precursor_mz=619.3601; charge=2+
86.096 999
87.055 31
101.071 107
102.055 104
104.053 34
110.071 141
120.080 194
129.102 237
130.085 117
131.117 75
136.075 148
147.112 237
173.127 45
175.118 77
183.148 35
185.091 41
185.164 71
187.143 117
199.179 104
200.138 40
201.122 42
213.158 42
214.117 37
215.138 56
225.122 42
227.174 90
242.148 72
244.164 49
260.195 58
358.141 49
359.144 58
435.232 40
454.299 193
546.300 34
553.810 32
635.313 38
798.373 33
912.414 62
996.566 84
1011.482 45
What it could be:
* IQTDVNLPPLK (prob. 90%)
Modifications: none
Elemental formula: C56H96N14O17
Precursor error: -1.7 ppm
Bond coverage: 4 of 10
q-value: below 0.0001
Organism: Sparus aurata
Measured neutral mass: 1236.706 Da
Residues the ladder does not order: I1-Q2, T3-L7
Peak identities:
| m/z | ion |
|---|---|
| 86.096 | immonium L/I |
| 87.055 | immonium N |
| 101.071 | immonium Q |
| 129.102 | y1-H2O |
| 130.085 | y1-NH3 |
| 147.112 | y1 |
| 214.117 | internal-VN |
| 225.122 | b2-NH3 |
| 242.148 | b2 |
| 260.195 | y2 |
| 454.299 | y4 |
| 553.810 | y10-H2O^2 |
| 996.566 | y9 |

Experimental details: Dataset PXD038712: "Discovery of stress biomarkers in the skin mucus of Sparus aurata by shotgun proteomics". Origin (species): Sparus aurata. Conditions of this sample: material: skin mucus; treatment: hypoxia. The protein sample was treated with trypsin for digestion. Spectrometer: Q Exactive.